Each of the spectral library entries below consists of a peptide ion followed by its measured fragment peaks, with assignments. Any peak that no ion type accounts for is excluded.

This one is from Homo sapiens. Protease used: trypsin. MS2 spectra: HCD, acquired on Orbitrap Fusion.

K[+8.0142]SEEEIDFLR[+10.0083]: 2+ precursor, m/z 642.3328
(120.080 4) "immonium F", (185.128 11) "y1", (206.138 3) "b2-H2O", (224.148 5) "b2", (353.190 4) "b3",
(445.280 30) "y3", (482.232 4) "b4", (560.308 14) "y4", (611.279 3) "b5", (633.326 21) "precursor-H2O^2",
(673.393 18) "y5", (724.357 2) "b6", (784.419 2) "y6-H2O", (802.436 23) "y6", (913.463 4) "y7-H2O",
(931.480 28) "y7", (986.458 3) "b8", (1042.514 6) "y8-H2O", (1060.522 35) "y8", (1129.538 9) "y9-H2O",
(1147.551 100) "y9"
How sure: 0.99

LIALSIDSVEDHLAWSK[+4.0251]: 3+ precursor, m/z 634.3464
(199.181 100) "a2", (227.176 47) "b2", (238.169 12) "y2", (298.212 22) "b3", (424.246 11) "y3",
(745.875 35) "y13^2", (837.939 14) "y15^2", (989.492 21) "y8", (1175.586 12) "y10", (1290.617 34) "y11"
How sure: 0.99

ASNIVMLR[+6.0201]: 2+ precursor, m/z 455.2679
(131.081 14) "a2", (159.076 6) "b2", (181.139 13) "y1", (277.195 6) "y2-NH3", (425.268 34) "y3",
(524.333 100) "y4", (637.422 37) "y5", (734.438 9) "y6-NH3", (751.459 35) "y6", (821.466 12) "y7-NH3"
How sure: 0.99